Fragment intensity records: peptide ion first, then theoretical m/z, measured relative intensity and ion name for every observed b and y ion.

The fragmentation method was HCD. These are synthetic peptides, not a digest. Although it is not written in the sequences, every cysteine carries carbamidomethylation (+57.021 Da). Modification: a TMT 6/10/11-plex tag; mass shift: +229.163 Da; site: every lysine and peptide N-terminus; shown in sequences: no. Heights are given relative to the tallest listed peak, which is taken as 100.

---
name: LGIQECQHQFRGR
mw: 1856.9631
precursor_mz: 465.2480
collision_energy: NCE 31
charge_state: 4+
m_z: [175.119, 232.140, 267.481, 268.159, 332.188, 343.254, 363.510, 400.276, 400.717, 406.525, 449.211, 464.747, 513.360, 535.310, 544.762, 609.283, 641.418, 663.369, 673.313, 758.365, 770.461]
I: [7, 3, 2, 2, 8, 9, 6, 100, 27, 2, 1, 28, 67, 2, 57, 71, 17, 1, 26, 2, 8]
label: ["y1", "y2", "y6(3+)", "y4(2+)", "y5(2+)", "b1", "y8(3+)", "b2", "y6(2+)", "y9(3+)", "y10(3+)", "y7(2+)", "b3", "y4", "y8(2+)", "y9(2+)", "b4", "y5", "y10(2+)", "y12(2+)", "b5"]

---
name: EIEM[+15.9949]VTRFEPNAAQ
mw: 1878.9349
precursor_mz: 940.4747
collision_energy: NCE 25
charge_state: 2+
m_z: [147.076, 218.114, 289.151, 359.213, 472.297, 500.246, 552.800, 601.339, 629.289, 690.855, 739.382, 748.375, 776.357, 796.403, 831.922, 847.443, 867.440, 932.458, 1033.506, 1104.592, 1132.575, 1251.661, 1380.703, 1408.653]
I: [8, 6, 3, 20, 13, 56, 3, 11, 3, 28, 2, 4, 4, 11, 32, 6, 100, 70, 4, 4, 3, 4, 22, 4]
label: ["y1", "y2", "y3", "b1", "b2", "y5", "b7(2+)", "b3", "y6", "b9(2+)", "b10(2+)", "b4", "y7", "b11(2+)", "b12(2+)", "b5", "b13(2+)", "y8", "y9", "b7", "y10", "b8", "b9", "y12"]

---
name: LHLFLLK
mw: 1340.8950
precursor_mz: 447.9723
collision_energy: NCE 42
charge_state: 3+
m_z: [240.660, 297.202, 343.254, 370.736, 376.276, 480.313, 489.360, 593.397, 602.444, 740.466, 749.512]
I: [28, 9, 61, 1, 45, 100, 47, 15, 15, 2, 4]
label: ["b2(2+)", "b3(2+)", "b1", "b4(2+)", "y1", "b2", "y2", "b3", "y3", "b4", "y4"]

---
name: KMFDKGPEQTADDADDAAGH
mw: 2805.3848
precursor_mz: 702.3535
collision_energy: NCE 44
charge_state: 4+
m_z: [156.077, 213.098, 284.135, 294.218, 355.172, 359.738, 433.272, 446.612, 465.619, 470.199, 490.786, 497.970, 540.984, 583.671, 585.226, 587.428, 617.353, 641.032, 656.263, 669.415, 679.375, 697.925, 717.717, 779.738, 810.973, 818.081, 865.537, 875.002, 925.526, 980.564, 1018.558, 1076.072]
I: [100, 49, 12, 6, 8, 3, 3, 3, 7, 3, 25, 3, 16, 18, 2, 5, 8, 3, 2, 6, 10, 5, 16, 2, 8, 4, 1, 5, 1, 10, 2, 3]
label: ["y1", "y2", "y3", "b1(2+)", "y4", "b2(2+)", "b3(2+)", "b5(3+)", "b6(3+)", "y5", "b4(2+)", "b7(3+)", "b8(3+)", "b9(3+)", "y6", "b1", "b10(3+)", "b11(3+)", "y7", "b5(2+)", "b12(3+)", "b6(2+)", "b13(3+)", "b15(3+)", "b8(2+)", "b16(3+)", "b3", "b9(2+)", "b10(2+)", "b4", "b12(2+)", "b13(2+)"]

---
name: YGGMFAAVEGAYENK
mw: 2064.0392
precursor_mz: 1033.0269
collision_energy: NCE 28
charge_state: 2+
m_z: [376.276, 393.234, 490.319, 638.317, 785.385, 856.422, 910.483, 927.460, 1026.528, 1039.526]
I: [50, 50, 100, 50, 50, 50, 100, 50, 50, 50]
label: ["y1", "b1", "y2", "b4", "b5", "b6", "y6", "b7", "b8", "y7"]

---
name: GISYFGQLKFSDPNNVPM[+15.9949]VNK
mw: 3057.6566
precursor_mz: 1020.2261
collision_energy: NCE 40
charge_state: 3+
m_z: [287.192, 376.276, 400.276, 487.308, 490.319, 589.387, 650.371, 726.934, 797.440, 800.469, 833.475, 843.985, 854.461, 901.498, 982.520, 1064.067, 1095.604, 1257.682]
I: [56, 70, 47, 51, 70, 40, 42, 28, 35, 9, 26, 12, 21, 100, 49, 12, 19, 7]
label: ["b1", "y1", "b2", "b3", "y2", "y3", "b4", "b9(2+)", "b5", "b10(2+)", "y5", "b11(2+)", "b6", "b12(2+)", "b7", "b15(2+)", "b8", "y9"]

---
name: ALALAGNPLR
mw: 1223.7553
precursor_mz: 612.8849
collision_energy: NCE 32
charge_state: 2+
m_z: [175.119, 301.207, 385.256, 414.291, 485.328, 556.320, 598.413, 627.357, 669.450, 726.471, 740.441, 811.478, 840.514, 924.562, 1050.651]
I: [100, 80, 20, 60, 60, 20, 60, 40, 40, 40, 40, 60, 100, 60, 20]
label: ["y1", "b1", "y3", "b2", "b3", "y5", "b4", "y6", "b5", "b6", "y7", "y8", "b7", "y9", "b9"]

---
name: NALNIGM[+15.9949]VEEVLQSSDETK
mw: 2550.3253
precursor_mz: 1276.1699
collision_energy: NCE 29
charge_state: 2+
m_z: [344.213, 376.276, 415.250, 477.323, 528.334, 606.366, 642.377, 755.461, 808.425, 812.483, 895.457, 959.518, 1023.516, 1058.587, 1136.600, 1187.629, 1235.668, 1316.672, 1364.711, 1415.740, 1493.753, 1592.822, 1796.879]
I: [14, 43, 29, 29, 43, 57, 57, 71, 14, 14, 43, 14, 29, 14, 43, 14, 100, 29, 29, 29, 29, 14, 29]
label: ["b1", "y1", "b2", "y2", "b3", "y3", "b4", "b5", "y5", "b6", "y6", "b7", "y7", "b8", "y8", "b9", "y9", "b10", "y10", "b11", "y11", "y12", "y14"]

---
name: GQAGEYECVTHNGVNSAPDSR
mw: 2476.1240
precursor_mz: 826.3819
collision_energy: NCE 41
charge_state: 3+
m_z: [175.119, 262.151, 415.250, 474.231, 486.287, 543.309, 632.300, 672.351, 746.343, 835.415, 902.433, 964.457, 1016.476, 1124.488, 1153.534, 1223.556, 1324.604]
I: [34, 100, 14, 10, 10, 13, 10, 56, 10, 21, 17, 40, 19, 19, 8, 11, 10]
label: ["y1", "y2", "b2", "y4", "b3", "b4", "y6", "b5", "y7", "b6", "y9", "b7", "y10", "b8", "y11", "b9", "b10"]

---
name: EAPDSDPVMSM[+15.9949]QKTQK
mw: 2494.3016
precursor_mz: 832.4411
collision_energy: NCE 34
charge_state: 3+
m_z: [359.213, 376.276, 430.250, 481.824, 504.334, 545.853, 605.382, 642.330, 728.407, 826.467, 844.389, 927.497, 1033.537, 1040.510]
I: [38, 19, 50, 6, 6, 6, 19, 31, 6, 69, 100, 12, 12, 6]
label: ["b1", "y1", "b2", "y4(2+)", "y2", "y5(2+)", "y3", "b4", "y8(2+)", "y10(2+)", "b6", "y12(2+)", "y14(2+)", "b8"]

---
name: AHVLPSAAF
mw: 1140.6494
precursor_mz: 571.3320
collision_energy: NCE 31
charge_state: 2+
m_z: [166.086, 237.123, 301.207, 308.160, 325.713, 374.239, 417.755, 438.266, 453.274, 488.793, 492.245, 537.335, 605.329, 650.419, 834.503, 905.541, 976.578]
I: [9, 6, 2, 1, 17, 4, 13, 21, 7, 3, 12, 45, 1, 100, 4, 5, 3]
label: ["y1", "y2", "b1", "y3", "b4(2+)", "b5(2+)", "b6(2+)", "b2", "b7(2+)", "b8(2+)", "y5", "b3", "y6", "b4", "b6", "b7", "b8"]

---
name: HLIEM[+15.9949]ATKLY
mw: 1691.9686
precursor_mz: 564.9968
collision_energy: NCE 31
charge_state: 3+
m_z: [182.081, 184.118, 240.660, 295.165, 297.202, 361.724, 367.229, 435.241, 470.760, 480.313, 521.284, 593.397, 652.423, 699.913, 722.440, 753.471, 756.455, 824.508, 869.475, 940.512, 971.543, 1100.586]
I: [8, 1, 6, 10, 12, 61, 42, 100, 20, 95, 4, 76, 56, 24, 55, 62, 2, 51, 8, 4, 8, 5]
label: ["y1", "b1(2+)", "b2(2+)", "y2", "b3(2+)", "b4(2+)", "b1", "b5(2+)", "b6(2+)", "b2", "b7(2+)", "b3", "y3", "b8(2+)", "b4", "y4", "b9(2+)", "y5", "b5", "b6", "y6", "y7"]